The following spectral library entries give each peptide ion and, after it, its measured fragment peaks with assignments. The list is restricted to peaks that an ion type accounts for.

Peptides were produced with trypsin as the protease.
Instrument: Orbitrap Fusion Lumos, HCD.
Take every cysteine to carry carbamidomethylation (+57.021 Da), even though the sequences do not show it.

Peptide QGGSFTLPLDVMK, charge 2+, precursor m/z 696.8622
129.102   29 (y_1-H2O); 130.086   12 (y_1-NH3); 147.112   34 (y_1); 169.061   8 (b_2-NH3); 186.087   11 (b_2);
261.123   5 (y_2-NH3); 278.153   15 (y_2); 313.114   11 (b_4-NH3); 326.170   17 (int. PLD); 330.142   6 (b_4);
377.220   12 (y_3); 425.239   15 (int. PLDV); 492.249   9 (y_4); 556.281   6 (int. PLDVM); 561.231   13 (b_6-NH3);
595.811   8 (y_11-NH3++); 673.328   10 (b_7-H2O); 684.377   6 (y_6-H2O); 687.855   50 (parent-H2O++); 702.383   100 (y_6);
815.467   31 (y_7); 916.516   31 (y_8); 998.489   14 (b_10-H2O); 1063.584   11 (y_9); 1097.567   9 (b_11-H2O);
1190.614   12 (y_11-NH3); 1207.631   7 (y_11); 1264.647   6 (y_12)
Confidence in the match: near certain, 99%

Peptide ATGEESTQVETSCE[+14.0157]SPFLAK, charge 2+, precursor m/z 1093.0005
187.071   14 (int. GE); 212.102   8 (b_3-H2O); 218.150   16 (y_2); 288.118   17 (int. TGE); 316.113   20 (int. GEE);
331.234   12 (y_3); 359.157   12 (b_4); 417.162   13 (int. TGEE); 488.196   14 (b_5); 575.230   11 (b_6);
575.354   75 (y_5); 658.267   10 (b_7-H2O); 662.386   31 (y_6); 804.336   11 (b_8); 965.476   22 (y_8);
1052.506   42 (y_9); 1153.552   63 (y_10); 1282.595   100 (y_11); 1381.663   60 (y_12); 1492.686   10 (y_13-NH3);
1509.723   22 (y_13); 1610.768   25 (y_14); 1697.815   17 (y_15); 1698.805   20 (y_15 13C)
Confidence in the match: very likely, 90%

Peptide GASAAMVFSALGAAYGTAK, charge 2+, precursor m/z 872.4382
198.086   10 (b_3-H2O); 216.098   8 (b_3); 218.149   9 (y_2); 242.148   7 (int. ALG); 269.124   22 (b_4-H2O);
287.133   8 (b_4); 340.160   9 (b_5-H2O); 358.172   22 (b_5); 361.154   7 (int. SAAM); 376.219   33 (y_4);
471.200   13 (b_6-H2O); 489.211   16 (b_6); 539.282   32 (y_5); 570.269   10 (b_7-H2O); 588.276   9 (b_7);
610.318   26 (y_6); 681.355   12 (y_7); 735.344   7 (b_8); 738.376   64 (y_8); 851.460   27 (y_9);
922.490   32 (y_10); 1009.529   66 (y_11); 1138.580   12 (y_12-H2O); 1156.597   100 (y_12); 1255.666   46 (y_13);
1386.701   25 (y_14); 1457.740   12 (y_15)
Confidence in the match: near certain, 99%